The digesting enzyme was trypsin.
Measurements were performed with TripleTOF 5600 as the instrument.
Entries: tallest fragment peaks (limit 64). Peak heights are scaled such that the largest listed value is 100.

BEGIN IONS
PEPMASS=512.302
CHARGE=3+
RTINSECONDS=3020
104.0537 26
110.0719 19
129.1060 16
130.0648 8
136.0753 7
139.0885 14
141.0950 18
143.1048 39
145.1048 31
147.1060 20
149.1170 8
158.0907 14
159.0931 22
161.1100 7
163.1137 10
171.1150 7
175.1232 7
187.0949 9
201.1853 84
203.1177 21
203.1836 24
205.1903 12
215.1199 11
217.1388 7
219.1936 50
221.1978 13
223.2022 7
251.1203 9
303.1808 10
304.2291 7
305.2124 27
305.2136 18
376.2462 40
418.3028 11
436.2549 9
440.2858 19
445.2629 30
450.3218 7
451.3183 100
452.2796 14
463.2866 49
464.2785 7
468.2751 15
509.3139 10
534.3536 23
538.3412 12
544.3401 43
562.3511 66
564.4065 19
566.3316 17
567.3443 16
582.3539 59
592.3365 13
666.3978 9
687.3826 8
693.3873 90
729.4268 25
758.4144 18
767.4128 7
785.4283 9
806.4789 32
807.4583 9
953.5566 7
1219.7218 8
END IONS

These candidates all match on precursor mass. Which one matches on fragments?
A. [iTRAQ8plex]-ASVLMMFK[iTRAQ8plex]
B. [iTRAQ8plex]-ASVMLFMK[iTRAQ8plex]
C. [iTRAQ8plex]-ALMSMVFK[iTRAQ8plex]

Candidate B, [iTRAQ8plex]-ASVMLFMK[iTRAQ8plex].

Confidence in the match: 0.99
Ions assigned: 451.3183 -> y1 +K[iTRAQ8plex] | 582.3539 -> y2 +M | 729.4268 -> y3 +F | 376.2462 -> b1 +[iTRAQ8plex]-A | 463.2866 -> b2 +S | 562.3511 -> b3 +V | 693.3873 -> b4 +M | 806.4789 -> b5 +L | 953.5566 -> b6 +F | 445.2629 -> b2-H2O | 544.3401 -> b3-H2O | 534.3536 -> a3 | 104.0537 -> Imm-M | 305.2124 -> cleaved tag